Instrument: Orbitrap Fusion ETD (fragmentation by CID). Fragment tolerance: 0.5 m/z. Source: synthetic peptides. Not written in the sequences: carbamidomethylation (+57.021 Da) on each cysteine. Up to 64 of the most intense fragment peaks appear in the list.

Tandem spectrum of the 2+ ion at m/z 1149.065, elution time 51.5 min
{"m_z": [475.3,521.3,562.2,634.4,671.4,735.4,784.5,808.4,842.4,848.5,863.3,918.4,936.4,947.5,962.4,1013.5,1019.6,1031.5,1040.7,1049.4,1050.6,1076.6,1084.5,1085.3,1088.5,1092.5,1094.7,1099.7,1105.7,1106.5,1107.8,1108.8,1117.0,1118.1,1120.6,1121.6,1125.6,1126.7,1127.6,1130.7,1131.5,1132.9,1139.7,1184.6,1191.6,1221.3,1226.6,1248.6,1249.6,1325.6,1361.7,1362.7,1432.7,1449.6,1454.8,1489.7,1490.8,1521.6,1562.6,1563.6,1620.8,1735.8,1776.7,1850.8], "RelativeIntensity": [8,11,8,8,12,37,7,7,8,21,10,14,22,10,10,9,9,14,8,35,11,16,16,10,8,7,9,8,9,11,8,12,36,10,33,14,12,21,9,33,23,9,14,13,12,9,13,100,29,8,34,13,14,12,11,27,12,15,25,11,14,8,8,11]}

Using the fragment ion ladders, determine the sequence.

At charge 2+, a precursor m/z of 1149.065 gives a neutral mass of 2296.115 Da.

y-ion ladder, read starting at the C-terminus, from H2O plus a proton (19.018):
y? 521.3: +502.3 = a gap, not read here
y? 634.4: +113.1 = L/I
y? 735.4: +101.0 = T
y? 848.5: +113.1 = L/I
y? 947.5: +99.0 = V
y? 1076.6: +129.1 = E
y? 1191.6: +115.0 = D
y? 1248.6: +57.0 = G
y? 1361.7: +113.1 = L/I
y? 1432.7: +71.0 = A
y? 1489.7: +57.0 = G
y? 1620.8: +131.1 = M
y? 1735.8: +115.0 = D
y? 1850.8: +115.0 = D
How far from the last y ion to MH+? 446.3 = a gap, not read here

Series: b; read from: N-terminus; start: a proton (1.007):
b? 562.2: +561.2 = a gap, not read here
b? 808.4: +246.2 = a gap consistent with D + M, or F + V, or M(+15.99) + V
b? 936.4: +128.0 = a gap consistent with K/Q, or A + G
b? 1049.4: +113.0 = L/I
b? 1106.5: +57.1 = G
b? 1449.6: +343.1 = a gap, not read here
b? 1562.6: +113.0 = L/I
b? 1776.7: +214.1 = a gap consistent with D + V, or L/I + T
Subtract the last b ion from the whole peptide (MH+, less water): 502.4 = a gap, not read here

That gives [gap 446.3]DDMGALGDEVLTL[gap 502.3]; these steps do not settle the rest. L stands for leucine or isoleucine, which have the same mass.

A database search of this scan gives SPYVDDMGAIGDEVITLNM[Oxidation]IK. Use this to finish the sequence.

SPYV accounts for the 446.3 gap (calc. 446.217).
NM[Oxidation]IK accounts for the 502.3 gap (calc. 502.257).
Its calculated mass is 2296.097 Da, and the precursor gives 2296.115.

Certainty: 0.90
Fragment matches:
- y11, 1248.6
- y6, 735.4
- b10, 1049.4
- y12, 1361.7
- y11 M+1, 1249.6
- y14, 1489.7
- b15, 1562.6
- b9, 936.4
- y7, 848.5
- y9, 1076.6
- b10-H2O, 1031.5
- y13, 1432.7
- y15, 1620.8
- b9-H2O, 918.4
- y12 M+1, 1362.7
- y14 M+1, 1490.8
- y10, 1191.6
- b14, 1449.6
- b10 M+1, 1050.6
- b15 M+1, 1563.6
- y4, 521.3
- y17, 1850.8
- b11, 1106.5
- y8, 947.5
- y20++, 1105.7
- b11-H2O, 1088.5
- y5, 634.4
- b17, 1776.7
- b5, 562.2
- y16, 1735.8
- b7, 808.4